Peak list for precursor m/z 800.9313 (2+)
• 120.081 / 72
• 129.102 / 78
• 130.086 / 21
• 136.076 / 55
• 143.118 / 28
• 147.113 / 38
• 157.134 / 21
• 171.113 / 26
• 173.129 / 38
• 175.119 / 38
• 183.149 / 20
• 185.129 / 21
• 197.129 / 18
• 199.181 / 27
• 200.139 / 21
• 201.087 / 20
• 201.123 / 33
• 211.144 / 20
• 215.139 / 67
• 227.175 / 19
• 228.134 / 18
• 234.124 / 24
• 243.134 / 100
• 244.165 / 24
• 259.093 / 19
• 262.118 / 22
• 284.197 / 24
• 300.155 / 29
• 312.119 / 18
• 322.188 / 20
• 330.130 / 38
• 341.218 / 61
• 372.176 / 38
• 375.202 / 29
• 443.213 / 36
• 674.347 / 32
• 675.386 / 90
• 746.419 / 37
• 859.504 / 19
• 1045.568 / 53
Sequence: IEEALGELAPFNGLK
How sure: near certain
Mods: none | Elemental formula: C73H117N17O23 | Theoretical neutral mass: 1599.8508 Da | Share of listed intensity explained: 65% | Species: Aliivibrio salmonicida | Neutral mass: 1599.848 Da
Fragment ions: 120.08 [imm F]; 129.10 [y1-H2O+]; 130.09 [y1-NH3+]; 143.12 [internal LG-CO]; 147.11 [y1+]; 157.13 [internal AL-CO]; 171.11 [internal LG]; 185.13 [internal AL]; 201.09 [internal EA]; 215.14 [a2+]; 234.12 [internal FN-CO]; 243.13 [b2+]; 259.09 [internal EE]; 262.12 [internal FN]; 300.16 [internal LGE]; 312.12 [internal EEA-H2O]; 330.13 [internal EEA]; 372.18 [b3+]; 443.21 [b4+]; 675.39 [y6+]; 746.42 [y7+]; 859.50 [y8+]; 1045.57 [y10+]

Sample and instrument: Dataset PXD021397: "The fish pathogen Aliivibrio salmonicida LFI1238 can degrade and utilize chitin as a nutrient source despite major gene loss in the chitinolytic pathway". Biological source: Aliivibrio salmonicida LFI1238. Experimental condition: strain: LFI1238; medium: minimal medium with 1% beta-chitin as sole carbon source; time: mid-exponential phase. Digestion protease: trypsin. Instrument: Q Exactive; fragmentation: HCD.